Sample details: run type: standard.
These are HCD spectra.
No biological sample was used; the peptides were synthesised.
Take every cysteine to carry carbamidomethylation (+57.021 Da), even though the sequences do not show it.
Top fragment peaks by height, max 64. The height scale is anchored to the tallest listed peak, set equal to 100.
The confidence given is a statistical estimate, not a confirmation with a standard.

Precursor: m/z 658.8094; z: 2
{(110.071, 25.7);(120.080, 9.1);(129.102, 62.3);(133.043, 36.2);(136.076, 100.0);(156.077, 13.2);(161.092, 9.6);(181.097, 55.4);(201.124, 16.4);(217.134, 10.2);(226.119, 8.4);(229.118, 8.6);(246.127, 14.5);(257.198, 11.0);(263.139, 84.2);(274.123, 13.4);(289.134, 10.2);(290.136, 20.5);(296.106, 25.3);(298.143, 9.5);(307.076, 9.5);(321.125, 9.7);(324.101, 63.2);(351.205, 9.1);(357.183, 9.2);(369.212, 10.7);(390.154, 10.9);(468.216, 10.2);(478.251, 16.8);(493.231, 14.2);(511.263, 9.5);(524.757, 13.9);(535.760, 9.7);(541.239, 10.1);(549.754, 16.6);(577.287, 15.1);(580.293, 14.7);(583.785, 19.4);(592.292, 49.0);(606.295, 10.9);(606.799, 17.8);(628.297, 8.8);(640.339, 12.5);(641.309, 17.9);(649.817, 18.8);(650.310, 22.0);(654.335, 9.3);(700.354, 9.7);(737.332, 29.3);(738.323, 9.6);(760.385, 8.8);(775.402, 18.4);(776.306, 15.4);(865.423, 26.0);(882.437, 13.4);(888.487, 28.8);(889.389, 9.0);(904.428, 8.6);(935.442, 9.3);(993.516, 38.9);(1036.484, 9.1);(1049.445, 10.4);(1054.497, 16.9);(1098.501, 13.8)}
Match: YCKKPFNCLS (0.99)
Molecular formula: C58H89N15O16S2
Mass error: -0.8 ppm
Share of listed intensity explained: 35%
Ions assigned:
120.080	immonium F
133.043	immonium C(cam)
136.076	immonium Y
201.124	y2-18
296.106	a2
324.101	b2
541.239	b8-17^2
549.754	b8^2
577.287	y9^2
580.293	b4
606.295	b9^2
649.817	p-18^2
737.332	y6
865.423	y7
993.516	y8
1098.501	b8